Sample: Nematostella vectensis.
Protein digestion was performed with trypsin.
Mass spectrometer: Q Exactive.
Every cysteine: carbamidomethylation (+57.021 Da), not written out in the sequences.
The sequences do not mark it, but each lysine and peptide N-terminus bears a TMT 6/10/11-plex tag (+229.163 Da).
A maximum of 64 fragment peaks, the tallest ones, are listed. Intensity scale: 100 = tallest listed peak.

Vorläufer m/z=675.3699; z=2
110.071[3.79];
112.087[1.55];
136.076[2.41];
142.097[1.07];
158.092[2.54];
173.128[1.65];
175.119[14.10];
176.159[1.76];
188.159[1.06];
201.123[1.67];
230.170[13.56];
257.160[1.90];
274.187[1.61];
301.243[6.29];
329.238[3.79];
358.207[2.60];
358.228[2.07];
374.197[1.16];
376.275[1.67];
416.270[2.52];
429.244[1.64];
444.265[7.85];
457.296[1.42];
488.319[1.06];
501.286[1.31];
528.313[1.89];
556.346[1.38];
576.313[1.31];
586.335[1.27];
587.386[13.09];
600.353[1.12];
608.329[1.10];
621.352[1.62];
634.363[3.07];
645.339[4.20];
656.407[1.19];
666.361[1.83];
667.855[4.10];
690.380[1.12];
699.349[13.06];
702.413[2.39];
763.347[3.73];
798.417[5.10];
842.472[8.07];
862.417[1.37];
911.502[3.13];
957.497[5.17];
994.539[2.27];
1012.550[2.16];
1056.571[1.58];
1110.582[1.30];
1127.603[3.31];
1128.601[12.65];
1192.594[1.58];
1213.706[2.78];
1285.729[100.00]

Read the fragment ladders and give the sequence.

Precursor m/z 675.3699 at 2+ works out to 1348.725 Da neutral mass.

y ions in order from the C-terminus, measured from water plus a proton (19.018):
y1 175.119: +156.101 = R
y2 274.187: +99.068 = V
y4 488.319: +214.132 = maybe L/I + T; order not shown
y5 587.386: +99.067 = V
y6 702.413: +115.027 = D
End of the y ladder to MH+: 647.32 = a gap, left open

Starting from a proton (1.007), the b series reads from the N-terminus:
b1 329.238: +328.231 = V with the terminal +229.16
b2 444.265: +115.027 = D
b3 501.286: +57.021 = G
b5 763.347: +262.061 = maybe D + M(+15.99), or M + M; order not shown
b6 862.417: +99.070 = V

b 501.286 plus y 702.413 differs from the neutral mass plus two protons by 147.04 = M(+15.99)

Putting the steps together: VDGM(+15.99)DV(214.132 Da)VR. This is not a full sequence.

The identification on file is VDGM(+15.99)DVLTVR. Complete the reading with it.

LT weighs 214.132, for the gap of 214.132.
Its calculated mass is 1348.722 Da, and the precursor gives 1348.725.

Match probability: 99%
Matched peaks: 112.087 immonium R-NH3, 158.092 y1-NH3, 175.119 y1, 230.170 intact tag, 257.160 y2-NH3, 274.187 y2, 301.243 a1, 329.238 b1, 358.207 y3-NH3, 416.270 a2, 444.265 b2, 488.319 y4, 501.286 b3, 587.386 y5, 666.361 precursor-H2O++, 699.349 b5-CH4SO, 702.413 y6, 763.347 b5, 798.417 b6-CH4SO, 842.472 y8-CH4SO, 862.417 b6, 911.502 b7-CH4SO, 957.497 b7-H2O, 1012.550 b8-CH4SO